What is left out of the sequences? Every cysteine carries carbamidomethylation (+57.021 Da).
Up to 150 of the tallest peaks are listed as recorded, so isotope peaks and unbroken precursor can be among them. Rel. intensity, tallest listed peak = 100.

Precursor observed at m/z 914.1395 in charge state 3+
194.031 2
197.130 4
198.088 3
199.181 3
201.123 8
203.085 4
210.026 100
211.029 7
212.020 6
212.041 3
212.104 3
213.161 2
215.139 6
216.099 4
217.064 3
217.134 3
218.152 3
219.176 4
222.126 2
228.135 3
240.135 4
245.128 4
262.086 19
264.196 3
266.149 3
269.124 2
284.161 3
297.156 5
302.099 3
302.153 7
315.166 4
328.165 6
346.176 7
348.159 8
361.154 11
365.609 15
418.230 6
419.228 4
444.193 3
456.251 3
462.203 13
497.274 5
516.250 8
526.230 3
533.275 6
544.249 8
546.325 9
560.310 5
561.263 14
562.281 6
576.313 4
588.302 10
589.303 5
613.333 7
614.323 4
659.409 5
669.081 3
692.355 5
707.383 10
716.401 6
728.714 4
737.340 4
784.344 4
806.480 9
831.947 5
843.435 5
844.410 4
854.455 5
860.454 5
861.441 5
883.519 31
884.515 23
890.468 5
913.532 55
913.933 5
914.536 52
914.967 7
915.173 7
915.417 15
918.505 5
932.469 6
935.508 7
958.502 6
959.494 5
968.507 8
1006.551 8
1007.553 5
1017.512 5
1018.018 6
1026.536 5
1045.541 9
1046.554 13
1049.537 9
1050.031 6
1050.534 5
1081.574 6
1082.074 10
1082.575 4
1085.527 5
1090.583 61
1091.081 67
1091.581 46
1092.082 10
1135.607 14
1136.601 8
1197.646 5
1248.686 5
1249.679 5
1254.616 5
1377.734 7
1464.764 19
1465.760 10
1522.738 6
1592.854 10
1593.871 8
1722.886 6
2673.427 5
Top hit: SLM[Oxidation]NVPFTLEKSELEAEFIKEAAK [confident, 99%]
Formula: C123H198N28O40S | Bonds covered: 18 of 23 | Precursor neutral mass: 2739.397 Da
Fragment matches: 218.152 = y(2), 418.230 = y(4), 546.325 = y(5), 659.409 = y(6), 806.480 = y(7), 935.508 = y(8), 1006.551 = y(9), 1135.607 = y(10), 1248.686 = y(11), 1377.734 = y(12), 1464.764 = y(13), 1592.854 = y(14), 861.441 = y(15)++, 968.507 = y(17)++, 1090.583 = y(19)++, 201.123 = b(2), 348.159 = b(3), 462.203 = b(4), 561.263 = b(5), 918.505 = y(8)-NH3, 1081.574 = y(19)-H2O++, 1082.074 = y(19)-NH3++, 284.161 = b(3)-CH4SO, 444.193 = b(4)-H2O, 497.274 = b(5)-CH4SO, 544.249 = b(5)-NH3, 533.275 = a(5), 328.165 = internal-PFT-H2O, 346.176 = internal-PFT, 361.154 = internal-M[Oxidation]NV, 588.302 = internal-PFTLE, 716.401 = internal-PFTLEK, 589.303 = internal-PFTLE 13C, 1007.553 = y(9) 13C, 1082.575 = y(19)-NH3++ 13C, 1091.081 = y(19)++ 13C, 1091.581 = y(19)++ 13C2, 1092.082 = y(19)++ 13C3, 1136.601 = y(10) 13C, 1249.679 = y(11) 13C, 1465.760 = y(13) 13C, 1593.871 = y(14) 13C

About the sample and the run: This one is from Arabidopsis thaliana. Protease: trypsin. Fragment spectra were generated by HCD and measured on Q Exactive.